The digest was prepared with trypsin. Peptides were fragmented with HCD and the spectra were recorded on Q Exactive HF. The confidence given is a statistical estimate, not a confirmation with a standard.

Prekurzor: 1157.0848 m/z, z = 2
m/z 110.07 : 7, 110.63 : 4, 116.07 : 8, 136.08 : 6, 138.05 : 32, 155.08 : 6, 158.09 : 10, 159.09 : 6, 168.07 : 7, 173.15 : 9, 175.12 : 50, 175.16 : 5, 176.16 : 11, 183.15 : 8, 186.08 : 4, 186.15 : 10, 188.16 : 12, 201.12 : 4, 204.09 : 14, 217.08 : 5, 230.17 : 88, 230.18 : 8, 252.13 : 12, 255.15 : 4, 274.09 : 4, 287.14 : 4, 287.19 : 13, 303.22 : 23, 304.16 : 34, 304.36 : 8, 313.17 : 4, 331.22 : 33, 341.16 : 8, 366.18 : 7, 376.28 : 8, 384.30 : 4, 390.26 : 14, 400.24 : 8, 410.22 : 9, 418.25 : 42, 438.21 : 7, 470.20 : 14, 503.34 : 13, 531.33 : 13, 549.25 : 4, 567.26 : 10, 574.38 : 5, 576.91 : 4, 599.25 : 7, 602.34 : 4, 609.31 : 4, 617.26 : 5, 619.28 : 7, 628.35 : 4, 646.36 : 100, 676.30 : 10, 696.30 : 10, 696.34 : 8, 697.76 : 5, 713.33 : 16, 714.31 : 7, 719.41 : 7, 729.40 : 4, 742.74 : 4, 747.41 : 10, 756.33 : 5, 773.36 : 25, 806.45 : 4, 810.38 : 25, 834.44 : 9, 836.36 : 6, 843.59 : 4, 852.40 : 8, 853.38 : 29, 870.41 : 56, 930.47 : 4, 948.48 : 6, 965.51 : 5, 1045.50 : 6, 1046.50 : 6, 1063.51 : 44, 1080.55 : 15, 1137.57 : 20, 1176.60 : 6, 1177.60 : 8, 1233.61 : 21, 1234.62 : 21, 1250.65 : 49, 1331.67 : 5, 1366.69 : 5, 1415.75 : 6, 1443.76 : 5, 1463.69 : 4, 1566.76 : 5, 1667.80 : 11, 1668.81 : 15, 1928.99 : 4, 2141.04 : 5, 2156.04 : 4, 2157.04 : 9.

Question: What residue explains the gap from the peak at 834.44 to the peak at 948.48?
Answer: It works out to 114.04, which fits asparagine (N) (residue mass 114.04).

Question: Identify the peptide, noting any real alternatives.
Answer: [+229.1629]-TSLDTSNDLGPLPPGWEER
Chance of being right: 99%

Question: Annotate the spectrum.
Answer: GP internal = 155.08, y1-NH3 = 158.09, imm W = 159.09, y1 = 175.12, SL internal = 201.12, DT internal = 217.08, tag ion = 230.17, PPG internal = 252.13, y2-NH3 = 287.14, a1 = 303.22, y2 = 304.16, b1 = 331.22, PGW internal = 341.16, a2 = 390.26, b2-H2O = 400.24, b2 = 418.25, PPGW internal = 438.21, PGWE internal = 470.20, a3 = 503.34, b3 = 531.33, PPGWE internal = 567.26, PGWEE internal = 599.25, y4 = 619.28, b4-H2O = 628.35, b4 = 646.36, y5 = 676.30, PPGWEE internal = 696.30, a5 = 719.41, b5-H2O = 729.40, b5 = 747.41, y6-NH3 = 756.33, y6 = 773.36, a6 = 806.45, b6 = 834.44, y7-H2O = 852.40, y7-NH3 = 853.38, y7 = 870.41, b7-H2O = 930.47, b7 = 948.48, b8-H2O = 1045.50, b8-H2O+i = 1046.50, b8 = 1063.51, y9 = 1080.55, y10 = 1137.57, b9 = 1176.60, b9+i = 1177.60, b10 = 1233.61, b10+i = 1234.62, y11 = 1250.65, a12 = 1415.75, b12 = 1443.76, y14 = 1566.76, y15 = 1667.80, y15+i = 1668.81

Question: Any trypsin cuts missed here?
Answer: Count: 0.

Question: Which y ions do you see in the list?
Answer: y1, y2, y4, y5, y6, y7, y9, y10, y11, y14 and y15.